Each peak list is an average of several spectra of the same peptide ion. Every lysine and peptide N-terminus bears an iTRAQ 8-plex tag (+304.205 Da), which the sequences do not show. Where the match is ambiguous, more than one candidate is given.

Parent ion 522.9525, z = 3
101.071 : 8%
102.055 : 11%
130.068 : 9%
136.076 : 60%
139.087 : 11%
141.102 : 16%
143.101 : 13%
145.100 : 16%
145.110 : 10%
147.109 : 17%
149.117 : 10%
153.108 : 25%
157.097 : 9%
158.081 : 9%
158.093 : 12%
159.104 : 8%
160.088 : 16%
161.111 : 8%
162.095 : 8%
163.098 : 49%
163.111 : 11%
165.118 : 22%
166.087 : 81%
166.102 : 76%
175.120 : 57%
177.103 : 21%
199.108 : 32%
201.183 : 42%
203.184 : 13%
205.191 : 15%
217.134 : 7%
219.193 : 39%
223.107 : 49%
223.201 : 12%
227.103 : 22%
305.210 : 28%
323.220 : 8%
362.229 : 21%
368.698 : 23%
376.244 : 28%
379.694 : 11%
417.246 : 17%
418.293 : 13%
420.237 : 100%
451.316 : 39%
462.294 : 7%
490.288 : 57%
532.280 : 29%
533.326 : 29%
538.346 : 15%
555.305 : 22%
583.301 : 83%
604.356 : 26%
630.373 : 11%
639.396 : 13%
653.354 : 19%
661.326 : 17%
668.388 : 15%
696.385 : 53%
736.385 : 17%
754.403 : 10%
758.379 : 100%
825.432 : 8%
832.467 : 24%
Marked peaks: 175.120 y1 +R | 532.280 y5 | 661.326 y6 +E | 758.379 y7 +P | 379.694 y7++ | 420.237 b1 +D | 583.301 b2 +Y | 696.385 b3 +L | 158.093 y1-NH3 | 555.305 a2 | 668.388 a3 | 102.055 imm(E) | 136.076 imm(Y) | 305.210 intact tag
Hits:
#1 DYLLPENSGVR: 99%
Mods: only the fixed ones | Matched intensity: 36% | Bond coverage: 7 of 10 | Stretches of unproven order: N7-V10

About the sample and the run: Species: Escherichia coli. Note that fragmentation was by HCD.